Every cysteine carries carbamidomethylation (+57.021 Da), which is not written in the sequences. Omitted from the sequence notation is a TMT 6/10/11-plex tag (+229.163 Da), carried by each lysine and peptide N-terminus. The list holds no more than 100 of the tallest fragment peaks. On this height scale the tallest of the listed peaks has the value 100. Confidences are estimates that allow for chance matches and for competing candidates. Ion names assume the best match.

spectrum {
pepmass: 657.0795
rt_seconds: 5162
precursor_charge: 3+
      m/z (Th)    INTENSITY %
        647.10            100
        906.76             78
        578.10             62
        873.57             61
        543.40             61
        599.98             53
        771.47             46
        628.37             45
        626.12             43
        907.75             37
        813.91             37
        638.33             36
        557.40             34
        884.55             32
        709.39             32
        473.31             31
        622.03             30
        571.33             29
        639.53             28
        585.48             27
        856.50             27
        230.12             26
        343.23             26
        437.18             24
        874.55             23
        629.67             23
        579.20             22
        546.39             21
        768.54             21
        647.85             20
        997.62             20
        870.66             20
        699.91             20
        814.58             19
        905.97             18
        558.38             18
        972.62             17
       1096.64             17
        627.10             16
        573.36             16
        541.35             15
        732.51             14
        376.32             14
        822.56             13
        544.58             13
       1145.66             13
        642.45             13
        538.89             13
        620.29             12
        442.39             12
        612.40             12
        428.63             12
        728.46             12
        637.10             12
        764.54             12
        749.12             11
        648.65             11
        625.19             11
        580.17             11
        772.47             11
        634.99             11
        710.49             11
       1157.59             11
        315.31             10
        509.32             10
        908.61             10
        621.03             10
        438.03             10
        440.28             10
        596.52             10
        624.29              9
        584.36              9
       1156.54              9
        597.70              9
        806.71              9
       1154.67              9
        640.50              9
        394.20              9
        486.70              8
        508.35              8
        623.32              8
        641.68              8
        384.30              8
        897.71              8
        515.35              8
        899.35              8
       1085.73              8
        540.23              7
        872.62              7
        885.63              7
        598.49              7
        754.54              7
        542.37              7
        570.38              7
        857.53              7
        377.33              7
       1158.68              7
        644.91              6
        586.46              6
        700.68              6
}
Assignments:
m/z 315.31: a1 or y3(2+)
m/z 343.23: b1
m/z 376.32: y1
m/z 442.39: b2
m/z 473.31: y2
m/z 543.40: a3 or y7(2+)
m/z 571.33: b3
m/z 599.98: y8(2+)
m/z 612.40: y3-17
m/z 642.45: b4
m/z 699.91: y10(2+)
m/z 749.12: b11(2+)
m/z 764.54: y11(2+)
m/z 771.47: b5
m/z 772.47: b5 13C
m/z 813.91: y12(2+)
m/z 873.57: y5
m/z 874.55: y5 13C
m/z 884.55: b6
m/z 885.63: b6 13C
m/z 972.62: y6
m/z 997.62: b7
m/z 1085.73: y7
m/z 1096.64: b8
First choice: IVEAELLVPFRPK, 99%
Chemical formula: C88[13C]8H159N19[15N]2O22; Calculated monoisotopic mass: 1968.2178 Da; Precursor error: -0.6 ppm; Share of listed intensity explained: 31%; Bond coverage: 10 of 12; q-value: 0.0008

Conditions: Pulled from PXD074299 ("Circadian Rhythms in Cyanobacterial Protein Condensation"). Organism(s): Synechococcus elongatus PCC 7942 = FACHB-805. Recorded for this sample: strain: PCC 7942; time: dusk; extract: insoluble pellet fraction. The digesting enzyme was trypsin. Spectra were acquired by CID fragmentation; the instrument was Orbitrap Fusion Lumos. Fragment masses are of low resolution, good to about 0.5 m/z.